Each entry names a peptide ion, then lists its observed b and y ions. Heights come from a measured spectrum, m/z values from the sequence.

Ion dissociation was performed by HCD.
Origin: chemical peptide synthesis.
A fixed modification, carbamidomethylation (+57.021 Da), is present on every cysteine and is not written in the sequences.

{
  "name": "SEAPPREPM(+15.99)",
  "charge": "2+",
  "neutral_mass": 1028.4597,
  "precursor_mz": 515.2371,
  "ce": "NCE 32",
  "mz": [166.0532, 217.0819, 263.1060, 288.1190, 323.1549, 371.6812, 385.1718, 407.1998, 548.2497, 638.3256, 645.3025, 742.3552, 767.3682, 813.3923],
  "height": [7.5, 78.9, 6.5, 13.1, 4.7, 100.0, 1.0, 5.5, 4.0, 1.1, 69.8, 68.8, 2.5, 27.2],
  "annotation": ["y1", "b2", "y2", "b3", "y5(2+)", "y6(2+)", "b4", "y7(2+)", "y4", "b6", "y5", "y6", "b7", "y7"]
}

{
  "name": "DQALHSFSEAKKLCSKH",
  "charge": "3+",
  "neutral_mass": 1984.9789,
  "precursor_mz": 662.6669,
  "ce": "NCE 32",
  "mz": [156.0768, 244.0928, 315.1299, 386.7104, 450.7578, 486.2764, 531.2344, 565.2729, 644.3185, 711.3639, 772.4134, 779.8934, 808.3985, 836.4354, 871.9540, 915.9620, 1015.4479, 1086.4851],
  "height": [100.0, 23.5, 22.3, 4.4, 2.6, 2.9, 3.6, 3.5, 9.7, 11.7, 5.9, 17.7, 2.8, 4.9, 9.7, 12.7, 3.2, 3.7],
  "annotation": ["y1", "b2", "b3", "y6(2+)", "y7(2+)", "y8(2+)", "y4", "b5", "y5", "y12(2+)", "y6", "y13(2+)", "b14(2+)", "y14(2+)", "y15(2+)", "b16(2+)", "b9", "b10"]
}

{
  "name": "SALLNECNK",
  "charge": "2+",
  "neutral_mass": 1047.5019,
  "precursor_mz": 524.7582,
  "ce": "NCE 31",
  "mz": [147.1128, 159.0764, 261.1557, 272.1605, 385.2445, 389.1816, 421.1864, 445.7237, 550.2290, 664.2719, 777.3560, 890.4400, 961.4772],
  "height": [3.2, 33.0, 9.1, 46.9, 2.4, 2.3, 19.8, 6.1, 16.9, 100.0, 89.6, 39.1, 1.6],
  "annotation": ["y1", "b2", "y2", "b3", "b4", "y6(2+)", "y3", "y7(2+)", "y4", "y5", "y6", "y7", "y8"]
}

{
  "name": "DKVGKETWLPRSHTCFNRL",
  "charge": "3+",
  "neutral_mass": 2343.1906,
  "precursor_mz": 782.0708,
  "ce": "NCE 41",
  "mz": [132.1019, 244.1292, 288.2030, 343.1976, 400.2191, 549.3143, 644.3224, 700.8644, 709.3450, 793.9041, 810.3927, 844.4279, 908.9492, 947.4516, 972.9967, 1001.5074, 1034.4836, 1051.0416],
  "height": [6.8, 100.0, 8.5, 63.7, 10.7, 10.9, 49.1, 26.6, 15.6, 9.0, 17.2, 46.5, 32.8, 15.8, 13.8, 62.3, 20.5, 33.2],
  "annotation": ["y1", "b2", "y2", "b3", "b4", "y4", "y10(2+)", "y11(2+)", "y5", "y12(2+)", "y6", "y13(2+)", "y14(2+)", "y7", "y15(2+)", "y16(2+)", "y8", "y17(2+)"]
}

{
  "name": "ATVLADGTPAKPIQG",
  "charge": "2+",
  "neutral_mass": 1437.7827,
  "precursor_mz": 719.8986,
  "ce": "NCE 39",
  "mz": [173.0921, 204.0979, 272.1605, 317.1819, 355.7134, 385.2445, 414.2347, 456.2816, 542.3297, 571.3086, 613.3668, 618.3533, 628.3301, 710.4196, 729.3777, 811.4672, 868.4887, 983.5156, 1054.5527, 1122.6154, 1167.6368],
  "height": [54.6, 84.8, 48.2, 13.5, 1.5, 21.4, 100.0, 3.2, 37.9, 1.1, 3.9, 3.4, 0.7, 43.1, 1.3, 3.5, 6.9, 6.2, 7.4, 1.3, 2.2],
  "annotation": ["b2", "y2", "b3", "y3", "y7(2+)", "b4", "y4", "b5", "y5", "b6", "y6", "b13(2+)", "b7", "y7", "b8", "y8", "y9", "y10", "y11", "b12", "y12"]
}

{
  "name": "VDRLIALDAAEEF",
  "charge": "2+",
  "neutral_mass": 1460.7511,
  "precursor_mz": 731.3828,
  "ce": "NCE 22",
  "mz": [166.0863, 215.1026, 295.1288, 371.2037, 391.2502, 424.1714, 448.7636, 484.2822, 484.2878, 495.2086, 519.8007, 566.2457, 584.3220, 597.3719, 648.8433, 668.4090, 681.2726, 781.4930, 794.3567, 865.3938, 896.5200, 967.5571, 978.4778, 1038.5942, 1167.6368, 1247.6631, 1296.6794],
  "height": [55.1, 1.6, 67.7, 7.0, 0.6, 31.7, 8.5, 55.8, 55.8, 18.2, 59.4, 11.6, 100.0, 69.9, 97.3, 30.1, 21.6, 78.6, 9.1, 14.2, 33.3, 43.9, 1.7, 74.0, 98.4, 0.5, 20.3],
  "annotation": ["y1", "b2", "y2", "b3", "b7(2+)", "y3", "b8(2+)", "b9(2+)", "b4", "y4", "b10(2+)", "y5", "b11(2+)", "b5", "b12(2+)", "b6", "y6", "b7", "y7", "y8", "b8", "b9", "y9", "b10", "b11", "y11", "b12"]
}

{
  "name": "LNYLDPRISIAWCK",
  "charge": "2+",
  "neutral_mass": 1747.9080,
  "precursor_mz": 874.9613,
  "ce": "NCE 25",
  "mz": [147.1128, 228.1343, 307.1435, 391.1976, 493.2228, 504.2816, 564.2599, 565.8106, 619.3086, 628.8535, 677.3439, 679.8661, 761.3978, 801.9085, 818.4193, 872.4625, 877.4600, 1072.5786, 1130.6139, 1185.6626, 1245.6409, 1256.6997, 1358.7250, 1442.7791, 1521.7882, 1602.8097],
  "height": [9.3, 17.5, 31.8, 21.9, 15.5, 4.7, 9.0, 70.6, 47.6, 3.5, 2.3, 3.7, 8.0, 5.7, 7.9, 2.3, 2.2, 4.0, 100.0, 10.9, 7.4, 20.6, 3.6, 20.6, 4.9, 5.4],
  "annotation": ["y1", "b2", "y2", "b3", "y3", "b4", "y4", "y9(2+)", "b5", "b11(2+)", "y5", "y11(2+)", "y12(2+)", "b13(2+)", "y13(2+)", "b7", "y7", "b9", "y9", "b10", "y10", "b11", "y11", "b12", "y12", "b13"]
}

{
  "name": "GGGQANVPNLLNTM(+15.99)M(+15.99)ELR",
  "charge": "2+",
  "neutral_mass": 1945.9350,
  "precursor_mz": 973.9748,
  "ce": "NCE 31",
  "mz": [115.0502, 172.0717, 175.1190, 288.2030, 300.1302, 371.1674, 417.2456, 485.2103, 564.2810, 584.2787, 681.3315, 682.3391, 711.3164, 731.8733, 812.3641, 908.4584, 926.4070, 1021.5425, 1039.4911, 1152.5752, 1266.6180, 1363.6708, 1462.7393, 1576.7822],
  "height": [0.8, 1.8, 8.0, 7.9, 14.6, 17.2, 2.8, 12.6, 1.5, 61.6, 1.3, 13.6, 4.0, 3.4, 6.0, 4.3, 17.2, 1.3, 12.6, 4.8, 4.0, 100.0, 5.4, 4.4],
  "annotation": ["b2", "b3", "y1", "y2", "b4", "b5", "y3", "b6", "y4", "b7", "b8", "y11(2+)", "y5", "y12(2+)", "y6", "b10", "y7", "b11", "y8", "y9", "y10", "y11", "y12", "y13"]
}

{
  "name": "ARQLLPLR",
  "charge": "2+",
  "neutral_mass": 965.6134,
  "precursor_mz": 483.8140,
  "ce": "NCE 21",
  "mz": [175.1190, 228.1455, 385.2558, 498.3398, 582.3722, 739.4825, 792.5090],
  "height": [79.1, 29.6, 32.0, 17.5, 69.3, 55.8, 100.0],
  "annotation": ["y1", "b2", "y3", "y4", "b5", "y6", "b7"]
}